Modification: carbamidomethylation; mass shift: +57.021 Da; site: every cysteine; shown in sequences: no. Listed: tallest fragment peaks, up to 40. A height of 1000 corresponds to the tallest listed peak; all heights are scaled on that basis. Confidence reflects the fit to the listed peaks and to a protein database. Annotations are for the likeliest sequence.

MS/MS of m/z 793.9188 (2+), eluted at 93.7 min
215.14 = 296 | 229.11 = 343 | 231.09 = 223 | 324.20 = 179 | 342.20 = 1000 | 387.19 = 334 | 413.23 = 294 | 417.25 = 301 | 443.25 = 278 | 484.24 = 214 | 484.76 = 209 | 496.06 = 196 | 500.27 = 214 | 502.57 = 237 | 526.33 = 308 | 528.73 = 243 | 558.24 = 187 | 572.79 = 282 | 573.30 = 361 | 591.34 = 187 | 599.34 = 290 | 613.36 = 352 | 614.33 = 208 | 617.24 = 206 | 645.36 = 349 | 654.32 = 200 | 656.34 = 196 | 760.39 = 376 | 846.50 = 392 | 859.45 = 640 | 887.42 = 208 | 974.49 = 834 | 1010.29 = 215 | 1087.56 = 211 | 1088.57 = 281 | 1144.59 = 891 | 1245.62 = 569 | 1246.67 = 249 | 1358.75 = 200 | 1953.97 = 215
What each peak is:
417.25  y3
645.36  y5
760.39  y6
859.45  y7
974.49  y8
1087.56  y9
1144.59  y10
572.79  y10 2+
1245.62  y11
229.11  b2
342.20  b3
443.25  b4
500.27  b5
613.36  b6
324.20  b3-H2O
215.14  internal-IT
1088.57  y9 isotope
Call: DLITGIDVDDIEIR, probability 99%
Modified residues: none | Formula: C68H115N17O26 | Calculated monoisotopic mass: 1585.8199 Da | Cleavages seen: 9 of 13 | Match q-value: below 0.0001 | Source protein: Signal recognition particle subunit srp72 (srp72, O59787) | Organism: Schizosaccharomyces pombe | Stretches of unproven order: D1-L2, D10-I11, E12-R14

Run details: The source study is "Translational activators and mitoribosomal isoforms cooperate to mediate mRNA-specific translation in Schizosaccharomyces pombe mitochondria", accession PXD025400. Origin (species): Schizosaccharomyces pombe 927. Sample conditions: material: mitochondria; extract: anti-cMyc immunoprecipitate. Digestion protease: trypsin. Source instrument: timsTOF Pro.